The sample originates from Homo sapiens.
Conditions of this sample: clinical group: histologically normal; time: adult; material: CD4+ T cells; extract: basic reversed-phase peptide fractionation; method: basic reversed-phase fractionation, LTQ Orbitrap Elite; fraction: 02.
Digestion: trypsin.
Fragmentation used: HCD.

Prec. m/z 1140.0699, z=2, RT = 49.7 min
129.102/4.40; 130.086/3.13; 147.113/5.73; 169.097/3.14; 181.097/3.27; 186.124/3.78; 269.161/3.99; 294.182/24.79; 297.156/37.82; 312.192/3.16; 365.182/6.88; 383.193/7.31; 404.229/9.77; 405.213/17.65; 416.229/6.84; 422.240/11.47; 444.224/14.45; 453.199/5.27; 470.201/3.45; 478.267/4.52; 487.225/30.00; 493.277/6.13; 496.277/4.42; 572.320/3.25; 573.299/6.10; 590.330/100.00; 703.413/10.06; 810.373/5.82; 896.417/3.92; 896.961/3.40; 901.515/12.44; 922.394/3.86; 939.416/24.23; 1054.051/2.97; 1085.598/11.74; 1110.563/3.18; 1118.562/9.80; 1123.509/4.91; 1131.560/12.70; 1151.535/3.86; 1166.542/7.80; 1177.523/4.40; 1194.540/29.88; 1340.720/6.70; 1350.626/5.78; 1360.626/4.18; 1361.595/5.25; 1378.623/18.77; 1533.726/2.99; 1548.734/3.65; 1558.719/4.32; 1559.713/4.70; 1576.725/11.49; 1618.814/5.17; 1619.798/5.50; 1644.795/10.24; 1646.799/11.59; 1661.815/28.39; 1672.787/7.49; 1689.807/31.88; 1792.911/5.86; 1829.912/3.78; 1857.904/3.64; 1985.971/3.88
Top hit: [Carbamyl]-EASRPPEEPSAPSPTLPAQFK (0.99)
Mods: carbamylation on the N-terminus
Calculated mass: 2278.1230 Da
Cleavages seen: 13 of 20
Observed mass: 2278.125 Da
Order not shown by the fragments: A2-R4, P5-E7, P9-S10, P12-S13, P14-T15
Peaks accounted for:
- 129.102: y1-H2O
- 130.086: y1-NH3
- 147.113: y1
- 169.097: internal AP
- 294.182: y2
- 297.156: internal PAQ
- 312.192: internal PTL
- 383.193: internal PSPT
- 404.229: y3-H2O
- 405.213: y3-NH3
- 422.240: y3
- 444.224: internal PAQF
- 453.199: internal PPEE
- 470.201: b4-NH3
- 487.225: b4
- 493.277: y4
- 496.277: internal PSPTL
- 573.299: y5-NH3
- 590.330: y5
- 703.413: y6
- 810.373: b7
- 896.961: y17++
- 901.515: y8
- 922.394: b8-NH3
- 939.416: b8
- 1054.051: y20++
- 1085.598: y10
- 1123.509: b10
- 1131.560: p-NH3++
- 1166.542: a11
- 1177.523: b11-NH3
- 1194.540: b11
- 1340.720: y13
- 1350.626: a13
- 1360.626: b13-H2O
- 1361.595: b13-NH3
- 1378.623: b13
- 1548.734: a15
- 1558.719: b15-H2O
- 1559.713: b15-H2O iso1
- 1576.725: b15
- 1661.815: a16
- 1672.787: b16-NH3
- 1689.807: b16
- 1792.911: y17
- 1829.912: a18
- 1857.904: b18
- 1985.971: b19